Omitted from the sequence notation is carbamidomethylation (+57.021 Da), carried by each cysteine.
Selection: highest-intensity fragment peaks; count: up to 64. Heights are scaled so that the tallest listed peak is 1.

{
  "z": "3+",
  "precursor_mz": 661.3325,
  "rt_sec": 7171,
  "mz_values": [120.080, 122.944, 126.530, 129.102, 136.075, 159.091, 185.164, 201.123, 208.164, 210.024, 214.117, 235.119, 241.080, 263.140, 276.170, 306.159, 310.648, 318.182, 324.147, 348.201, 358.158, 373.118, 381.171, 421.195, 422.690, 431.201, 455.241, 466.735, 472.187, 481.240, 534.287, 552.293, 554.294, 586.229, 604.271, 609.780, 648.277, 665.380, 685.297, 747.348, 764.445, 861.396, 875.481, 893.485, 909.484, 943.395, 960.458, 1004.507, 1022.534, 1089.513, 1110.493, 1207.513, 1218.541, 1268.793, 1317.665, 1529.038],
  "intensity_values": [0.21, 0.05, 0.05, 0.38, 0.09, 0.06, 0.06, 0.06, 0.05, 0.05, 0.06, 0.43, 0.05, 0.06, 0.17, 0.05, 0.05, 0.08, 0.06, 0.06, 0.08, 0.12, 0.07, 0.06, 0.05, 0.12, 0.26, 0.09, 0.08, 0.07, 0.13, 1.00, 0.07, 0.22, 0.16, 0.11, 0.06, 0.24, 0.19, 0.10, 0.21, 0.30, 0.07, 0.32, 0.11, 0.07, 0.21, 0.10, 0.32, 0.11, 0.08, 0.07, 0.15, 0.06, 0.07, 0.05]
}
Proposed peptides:
* FKPDCVNVEEVLPHWL (confidence 0.99)
Mass error: -0.6 ppm | Backbone bonds with an ion: 11 of 15 | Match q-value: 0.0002 | Source protein: Importin-5 (IPO5, O00410) | Taxon: Homo sapiens | Measured neutral mass: 1980.976 Da | Peptide ends: one end was not made by the enzyme | Order not shown by the fragments: F1-K2, P3-C5, W15-L16
Fragment assignments: imm. F at 120.080 | imm. W at 159.091 | internal VN at 214.117 | internal PH at 235.119 | b2+ at 276.170 | y2+ at 318.182 | internal HW at 324.147 | internal LPH at 348.201 | internal PDC at 373.118 | internal PHW at 421.195 | b7-NH3++ at 422.690 | b7++ at 431.201 | y3+ at 455.241 | internal PDCV at 472.187 | y4-H2O+ at 534.287 | y4+ at 552.293 | internal PDCVN at 586.229 | b10++ at 609.780 | b5+ at 648.277 | y5+ at 665.380 | internal PDCVNV at 685.297 | b6+ at 747.348 | y6+ at 764.445 | b7+ at 861.396 | y7-H2O+ at 875.481 | y7+ at 893.485 | b8+ at 960.458 | y8-H2O+ at 1004.507 | y8+ at 1022.534 | b9+ at 1089.513 | b10+ at 1218.541 | y11-NH3+ at 1317.665

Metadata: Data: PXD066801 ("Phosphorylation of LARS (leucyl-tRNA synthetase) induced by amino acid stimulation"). Source species: Homo sapiens. The study asks which post-translational modifications leucyl-tRNA synthetase (LARS) acquires when cells are stimulated with amino acids, linked to its lysosomal, mTORC1-activating role. FLAG-tagged LARS expressed in HEK293T cells was affinity-purified after 24 h amino acid starvation or after 1 h amino acid restimulation, and the LARS gel band was analysed for phosphorylation. Digestion of the proteins employed trypsin. The peptides were measured on Orbitrap Eclipse.